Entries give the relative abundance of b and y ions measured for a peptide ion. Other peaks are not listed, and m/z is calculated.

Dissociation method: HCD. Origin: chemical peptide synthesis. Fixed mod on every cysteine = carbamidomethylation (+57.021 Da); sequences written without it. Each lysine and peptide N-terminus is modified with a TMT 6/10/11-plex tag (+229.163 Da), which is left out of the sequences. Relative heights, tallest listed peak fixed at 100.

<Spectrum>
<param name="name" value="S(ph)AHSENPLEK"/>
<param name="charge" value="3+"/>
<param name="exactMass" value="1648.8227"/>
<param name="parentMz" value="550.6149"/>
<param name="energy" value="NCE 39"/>
<MZ>303.136 346.652 358.231 376.276 397.169 411.173 468.195 505.318 516.721 605.265 618.402 715.455 829.498 935.382 1045.573</MZ>
<i>37 17 22 59 15 13 37 100 7 12 40 51 6 4 2</i>
<ion>"b3 2+" "b4 2+" "y4 2+" "y1" "b1" "b5 2+" "b6 2+" "y2" "b7 2+" "b3" "y3" "y4" "y5" "b6" "y7"</ion>
</Spectrum>

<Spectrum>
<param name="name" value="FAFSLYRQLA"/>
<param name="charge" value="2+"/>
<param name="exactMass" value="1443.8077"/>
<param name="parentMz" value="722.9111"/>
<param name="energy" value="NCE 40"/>
<MZ>377.239 448.276 487.299 557.816 595.344 621.845 682.376 795.460 850.478 958.524 997.547 1068.584</MZ>
<i>52 49 15 34 38 19 100 79 19 27 25 37</i>
<ion>"b1" "b2" "y4" "b7 2+" "b3" "b8 2+" "b4" "b5" "y7" "b6" "y8" "y9"</ion>
</Spectrum>

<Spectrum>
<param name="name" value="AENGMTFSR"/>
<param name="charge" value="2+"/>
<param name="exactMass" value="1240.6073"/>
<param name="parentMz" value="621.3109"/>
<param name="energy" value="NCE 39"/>
<MZ>175.119 262.151 301.207 409.219 430.250 510.267 544.293 601.314 641.308 698.329 732.355 812.372 833.402 941.415 980.471 1067.503</MZ>
<i>100 10 40 10 33 8 18 61 6 19 58 31 54 18 16 23</i>
<ion>"y1" "y2" "b1" "y3" "b2" "y4" "b3" "b4" "y5" "y6" "b5" "y7" "b6" "y8" "b7" "b8"</ion>
</Spectrum>

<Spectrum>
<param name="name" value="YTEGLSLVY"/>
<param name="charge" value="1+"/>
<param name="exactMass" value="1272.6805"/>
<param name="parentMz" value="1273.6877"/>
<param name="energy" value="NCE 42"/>
<MZ>182.081 393.234 494.281 623.324 680.345 793.429 880.461 993.545</MZ>
<i>1 70 37 66 100 42 27 2</i>
<ion>"y1" "b1" "b2" "b3" "b4" "b5" "b6" "b7"</ion>
</Spectrum>

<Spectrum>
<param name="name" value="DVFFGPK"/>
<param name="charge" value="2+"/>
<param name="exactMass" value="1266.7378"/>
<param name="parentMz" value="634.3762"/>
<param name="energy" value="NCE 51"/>
<MZ>345.197 376.276 444.266 473.328 530.350 591.334 677.418 738.402</MZ>
<i>100 8 26 8 6 12 2 1</i>
<ion>"b1" "y1" "b2" "y2" "y3" "b3" "y4" "b4"</ion>
</Spectrum>

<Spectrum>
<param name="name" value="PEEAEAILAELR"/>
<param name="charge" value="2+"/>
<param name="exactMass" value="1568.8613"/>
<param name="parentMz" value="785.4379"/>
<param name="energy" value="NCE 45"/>
<MZ>175.119 288.203 456.266 488.283 585.308 601.367 656.345 785.388 856.425 914.531 969.509 985.568 1114.610</MZ>
<i>99 100 33 8 48 11 31 69 95 9 31 10 10</i>
<ion>"y1" "y2" "b2" "y4" "b3" "y5" "b4" "b5" "b6" "y8" "b7" "y9" "y10"</ion>
</Spectrum>

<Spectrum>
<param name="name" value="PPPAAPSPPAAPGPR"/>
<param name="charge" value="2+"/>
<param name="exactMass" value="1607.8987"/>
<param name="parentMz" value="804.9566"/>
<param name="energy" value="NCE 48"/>
<MZ>175.119 272.172 327.223 329.193 333.190 381.716 424.276 425.233 426.246 497.283 509.277 568.320 592.366 663.403 665.373 762.426 847.488 849.458 946.510 1017.548 1088.585 1185.637 1282.690</MZ>
<i>30 19 32 6 6 8 11 2 100 28 4 8 42 47 15 47 9 6 26 4 6 17 17</i>
<ion>"y1" "y2" "b1" "y3" "y7 2+" "y8 2+" "b2" "y9 2+" "y4" "y5" "y11 2+" "y6" "b4" "b5" "y7" "y8" "b7" "y9" "y10" "y11" "y12" "y13" "y14"</ion>
</Spectrum>

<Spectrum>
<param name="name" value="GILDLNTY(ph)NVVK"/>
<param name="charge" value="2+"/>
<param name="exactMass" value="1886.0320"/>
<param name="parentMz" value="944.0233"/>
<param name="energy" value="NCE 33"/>
<MZ>287.192 376.276 400.276 475.344 513.360 574.413 628.387 688.456 741.471 855.514 931.485 956.561 1032.533 1146.576 1199.591 1259.660 1313.634 1374.687 1412.702 1487.771 1511.771</MZ>
<i>19 100 41 35 28 11 98 11 21 17 8 7 13 14 3 25 9 9 10 7 11</i>
<ion>"b1" "y1" "b2" "y2" "b3" "y3" "b4" "y4" "b5" "b6" "y5" "b7" "y6" "y7" "b8" "y8" "b9" "y9" "b10" "y10" "b11"</ion>
</Spectrum>

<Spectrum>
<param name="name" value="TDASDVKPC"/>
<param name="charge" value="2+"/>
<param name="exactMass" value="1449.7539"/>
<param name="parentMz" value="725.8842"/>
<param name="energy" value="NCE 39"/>
<MZ>179.048 276.101 331.218 446.245 517.282 588.337 604.314 633.359 636.864 719.341 732.428 818.409 847.455 934.487 1005.524 1120.551 1175.667</MZ>
<i>7 27 15 53 12 54 8 14 4 100 23 34 4 6 13 6 3</i>
<ion>"y1" "y2" "b1" "b2" "b3" "b7 2+" "b4" "y3" "b8 2+" "b5" "y4" "b6" "y5" "y6" "y7" "y8" "b7"</ion>
</Spectrum>